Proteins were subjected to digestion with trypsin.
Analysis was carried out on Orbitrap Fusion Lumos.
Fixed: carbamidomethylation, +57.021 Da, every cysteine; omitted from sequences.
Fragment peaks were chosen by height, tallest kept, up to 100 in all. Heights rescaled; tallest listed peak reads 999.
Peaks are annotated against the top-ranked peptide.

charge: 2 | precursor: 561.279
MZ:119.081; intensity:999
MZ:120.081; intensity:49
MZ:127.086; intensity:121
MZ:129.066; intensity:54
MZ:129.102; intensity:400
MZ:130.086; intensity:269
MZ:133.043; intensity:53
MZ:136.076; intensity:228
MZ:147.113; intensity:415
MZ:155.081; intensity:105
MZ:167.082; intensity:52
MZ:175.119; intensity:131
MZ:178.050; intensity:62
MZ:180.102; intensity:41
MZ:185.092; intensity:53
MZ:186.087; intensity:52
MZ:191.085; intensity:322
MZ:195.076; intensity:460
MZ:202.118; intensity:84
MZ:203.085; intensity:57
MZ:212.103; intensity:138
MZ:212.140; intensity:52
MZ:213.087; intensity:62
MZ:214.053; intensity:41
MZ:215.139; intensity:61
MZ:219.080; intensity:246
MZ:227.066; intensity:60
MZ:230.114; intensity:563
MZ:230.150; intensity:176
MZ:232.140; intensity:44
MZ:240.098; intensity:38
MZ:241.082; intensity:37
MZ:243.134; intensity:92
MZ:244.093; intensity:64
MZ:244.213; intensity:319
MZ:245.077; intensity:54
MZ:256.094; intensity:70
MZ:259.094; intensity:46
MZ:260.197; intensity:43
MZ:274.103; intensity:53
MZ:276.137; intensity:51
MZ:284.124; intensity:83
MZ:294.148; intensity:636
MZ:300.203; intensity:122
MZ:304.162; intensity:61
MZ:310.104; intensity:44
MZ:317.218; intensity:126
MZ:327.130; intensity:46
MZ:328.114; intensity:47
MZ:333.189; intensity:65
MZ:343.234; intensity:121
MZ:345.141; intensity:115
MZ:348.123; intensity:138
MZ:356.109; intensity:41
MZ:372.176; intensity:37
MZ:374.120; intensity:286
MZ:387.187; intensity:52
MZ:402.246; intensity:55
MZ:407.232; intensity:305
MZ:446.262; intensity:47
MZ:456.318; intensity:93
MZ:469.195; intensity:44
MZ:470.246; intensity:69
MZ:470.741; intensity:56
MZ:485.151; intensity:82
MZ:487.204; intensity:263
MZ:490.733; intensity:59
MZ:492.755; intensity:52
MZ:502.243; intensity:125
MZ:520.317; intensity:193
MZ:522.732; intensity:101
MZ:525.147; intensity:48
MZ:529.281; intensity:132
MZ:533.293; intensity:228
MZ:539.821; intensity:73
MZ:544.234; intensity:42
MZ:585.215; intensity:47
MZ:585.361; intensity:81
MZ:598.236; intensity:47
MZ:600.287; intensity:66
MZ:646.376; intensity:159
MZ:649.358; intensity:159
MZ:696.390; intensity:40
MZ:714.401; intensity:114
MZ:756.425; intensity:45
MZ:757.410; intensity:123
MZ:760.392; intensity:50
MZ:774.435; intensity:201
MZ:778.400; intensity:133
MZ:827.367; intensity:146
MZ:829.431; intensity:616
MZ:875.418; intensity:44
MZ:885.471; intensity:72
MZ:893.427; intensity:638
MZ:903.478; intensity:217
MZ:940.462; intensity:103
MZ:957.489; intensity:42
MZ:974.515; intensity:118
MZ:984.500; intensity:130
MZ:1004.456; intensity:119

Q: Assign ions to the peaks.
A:
y1	147.113
y1-H2O	129.102
a2	191.085
y1-NH3	130.086
b2	219.080
y5	533.293
y8	903.478
y7	774.435
y6	646.376
b3	348.123
prec-CH4SO²⁺	529.281
y3	317.218
y7-NH3	757.410
y9	974.515
b2-CH4SO	155.081
b3-CH4SO	284.124
y8-H2O	885.471
int SEG-H2O	256.094
int SEG	274.103
int ISEG	387.187
y4	446.262
y7-H2O	756.425
y2	260.197
y9-NH3	957.489

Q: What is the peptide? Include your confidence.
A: M[Oxidation]AEQISEGIK (prob. 99%)